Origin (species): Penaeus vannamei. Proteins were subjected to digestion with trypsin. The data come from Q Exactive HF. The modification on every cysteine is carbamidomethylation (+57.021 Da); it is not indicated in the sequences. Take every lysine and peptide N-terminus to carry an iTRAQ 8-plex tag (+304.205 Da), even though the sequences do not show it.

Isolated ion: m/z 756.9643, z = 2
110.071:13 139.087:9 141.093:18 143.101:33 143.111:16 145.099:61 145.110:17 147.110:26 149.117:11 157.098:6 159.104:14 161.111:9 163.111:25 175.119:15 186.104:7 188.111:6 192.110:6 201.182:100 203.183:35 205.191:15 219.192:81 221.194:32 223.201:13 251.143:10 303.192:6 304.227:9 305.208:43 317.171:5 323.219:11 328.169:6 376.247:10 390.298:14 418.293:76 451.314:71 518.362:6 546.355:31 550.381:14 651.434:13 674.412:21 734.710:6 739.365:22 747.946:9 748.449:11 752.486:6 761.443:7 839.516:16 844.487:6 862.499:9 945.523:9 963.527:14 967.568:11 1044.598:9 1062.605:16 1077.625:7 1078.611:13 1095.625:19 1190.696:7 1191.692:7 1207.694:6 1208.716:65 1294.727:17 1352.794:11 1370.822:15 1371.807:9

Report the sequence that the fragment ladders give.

The precursor at m/z 756.9643 with charge 2+ has a neutral mass of 1511.914 Da.

y-ion ladder, read starting at the C-terminus, from H2O plus a proton (19.018):
y1 451.314: +432.296 = K(+304.21)
y2 550.381: +99.067 = V
y3 651.434: +101.053 = T
y4 752.486: +101.052 = T
y5 839.516: +87.030 = S
y6 967.568: +128.052 = Q
y7 1095.625: +128.057 = Q
Delta mass, final y ion to intact peptide (MH+): 417.30 = L/I with the terminal +304.21

b ladder from the N-terminus, baseline proton = 1.007:
b1 418.293: +417.286 = L/I with the terminal +304.21
b2 546.355: +128.062 = Q
b3 674.412: +128.057 = Q
b4 761.443: +87.031 = S
b5 862.499: +101.056 = T
b6 963.527: +101.028 = T
b7 1062.605: +99.078 = V
(MH+ - H2O) less the final b ion: 432.31 = K(+304.21)

Match = IQQSTTVK, mass (calc.) = 1511.913 Da. The steps do not tell L from I, so the letters chosen there are not shown by the ladders.

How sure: 99%
Peak identities:
390.298  a1
418.293  b1
451.314  y1
518.362  a2
546.355  b2
550.381  y2
651.434  y3
674.412  b3
747.946  precursor-H2O 2+
748.449  precursor-NH3 2+
752.486  y4
761.443  b4
839.516  y5
844.487  b5-H2O
862.499  b5
945.523  b6-H2O
963.527  b6
967.568  y6
1044.598  b7-H2O
1062.605  b7
1077.625  y7-H2O
1078.611  y7-NH3
1095.625  y7